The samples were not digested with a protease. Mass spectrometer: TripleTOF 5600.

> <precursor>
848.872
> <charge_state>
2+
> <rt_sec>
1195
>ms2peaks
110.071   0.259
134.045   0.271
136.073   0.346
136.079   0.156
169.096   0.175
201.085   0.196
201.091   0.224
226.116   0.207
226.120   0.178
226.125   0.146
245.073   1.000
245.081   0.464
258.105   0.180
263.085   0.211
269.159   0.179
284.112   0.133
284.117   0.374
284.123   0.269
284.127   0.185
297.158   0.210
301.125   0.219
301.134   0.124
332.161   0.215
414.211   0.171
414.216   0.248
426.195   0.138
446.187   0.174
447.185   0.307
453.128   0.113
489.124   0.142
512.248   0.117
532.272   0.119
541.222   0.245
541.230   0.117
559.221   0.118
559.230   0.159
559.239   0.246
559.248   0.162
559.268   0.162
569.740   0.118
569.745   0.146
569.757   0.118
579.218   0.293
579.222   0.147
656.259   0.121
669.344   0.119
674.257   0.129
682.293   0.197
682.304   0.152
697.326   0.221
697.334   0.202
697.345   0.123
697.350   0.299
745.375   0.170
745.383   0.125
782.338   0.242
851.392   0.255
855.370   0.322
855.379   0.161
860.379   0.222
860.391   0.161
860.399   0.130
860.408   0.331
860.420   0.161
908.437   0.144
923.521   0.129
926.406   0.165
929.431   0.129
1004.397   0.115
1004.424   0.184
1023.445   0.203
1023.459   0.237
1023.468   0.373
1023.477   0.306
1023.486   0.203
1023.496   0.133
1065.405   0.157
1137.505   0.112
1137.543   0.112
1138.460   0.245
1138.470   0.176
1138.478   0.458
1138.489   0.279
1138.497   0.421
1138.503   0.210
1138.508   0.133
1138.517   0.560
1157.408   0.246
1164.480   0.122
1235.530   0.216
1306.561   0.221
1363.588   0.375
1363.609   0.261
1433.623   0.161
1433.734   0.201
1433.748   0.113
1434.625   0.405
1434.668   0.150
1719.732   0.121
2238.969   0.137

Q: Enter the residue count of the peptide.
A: A total of 15 residues.

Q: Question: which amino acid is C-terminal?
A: Aspartate, written D.

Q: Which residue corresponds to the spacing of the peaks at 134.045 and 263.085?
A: Observed 129.040, residue mass 129.043, matched to glutamate (E).

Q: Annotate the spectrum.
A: y1+ +D = 134.045, y2+ +E = 263.085, y6+ = 559.239, y7+ +D = 674.257, b3+ +DPA = 284.123, b4+ +Y = 447.185, b6+ +LH = 697.334, b7+ +Y = 860.391, b8+ +Y = 1023.459, b9+ +D = 1138.489, b9++ = 569.745, b10+ +P = 1235.530, b11+ +A = 1306.561, b12+ +G = 1363.588, b12++ = 682.304, b13+ +A = 1434.625, b14++ +E = 782.338, y2-H2O+ = 245.073, y6-H2O+ = 541.222, y7-H2O+ = 656.259, internal PAG = 226.116, internal GAE = 258.105, internal PAGA = 297.158, internal PAY = 332.161, internal YLH = 414.211, internal PAGAE = 426.195, internal HYYD = 579.218, internal PAYLHY = 745.375, Imm-H = 110.071, Imm-Y = 136.073

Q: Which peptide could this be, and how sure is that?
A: DPAYLHYYDPAGAED [high]

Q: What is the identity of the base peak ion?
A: m/z 245.073 is due to y2-H2O+, that is, the last 2 residues (ED), charge 1+ after loss of water.